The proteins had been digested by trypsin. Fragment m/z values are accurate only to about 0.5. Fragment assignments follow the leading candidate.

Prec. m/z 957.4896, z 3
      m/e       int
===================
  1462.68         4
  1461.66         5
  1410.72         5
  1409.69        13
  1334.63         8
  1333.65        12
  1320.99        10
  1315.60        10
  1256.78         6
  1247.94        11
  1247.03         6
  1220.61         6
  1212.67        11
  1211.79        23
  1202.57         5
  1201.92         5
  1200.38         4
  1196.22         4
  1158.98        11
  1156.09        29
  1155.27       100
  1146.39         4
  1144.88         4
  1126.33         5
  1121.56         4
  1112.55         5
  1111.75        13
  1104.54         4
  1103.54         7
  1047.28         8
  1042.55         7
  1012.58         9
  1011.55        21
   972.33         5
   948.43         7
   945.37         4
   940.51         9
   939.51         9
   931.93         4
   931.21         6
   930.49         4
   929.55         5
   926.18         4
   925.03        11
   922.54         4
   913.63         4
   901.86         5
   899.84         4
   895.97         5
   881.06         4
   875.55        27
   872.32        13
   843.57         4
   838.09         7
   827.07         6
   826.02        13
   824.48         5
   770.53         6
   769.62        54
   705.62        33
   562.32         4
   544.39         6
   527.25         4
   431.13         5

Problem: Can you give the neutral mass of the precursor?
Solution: 2869.447 Da, the result of (m/z minus 1.00728) times 3.

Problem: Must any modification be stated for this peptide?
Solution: No, none to report.

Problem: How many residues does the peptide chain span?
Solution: A total of 26 residues.

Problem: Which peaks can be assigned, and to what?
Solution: 1011.55: y(9); 1409.69: y(13); 705.62: y(13)^2+; 769.62: y(14)^2+; 826.02: y(15)^2+; 875.55: y(16)^2+; 925.03: y(17)^2+; 1047.28: y(19)^2+; 1111.75: y(20)^2+; 1155.27: y(21)^2+; 1320.99: y(24)^2+; 562.32: b(5); 1121.56: b(10); 1220.61: b(11); 1333.65: b(12); 1461.66: b(13); 1200.38: b(22)^2+; 431.13: b(4)-18; 1103.54: b(10)-18; 1315.60: b(12)-18; 1211.79: y(22)^2+ or y(11); 1012.58: y(9) isotope; 1104.54: b(10)-18 isotope; 1334.63: b(12) isotope; 1410.72: y(13) isotope; 1462.68: b(13) isotope

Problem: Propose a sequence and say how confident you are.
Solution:
* ETFAISEDEVVIKPTAEPEAEIDIPK: 0.99

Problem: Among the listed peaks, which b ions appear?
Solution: b5, b10, b11, b12, b13 and b22.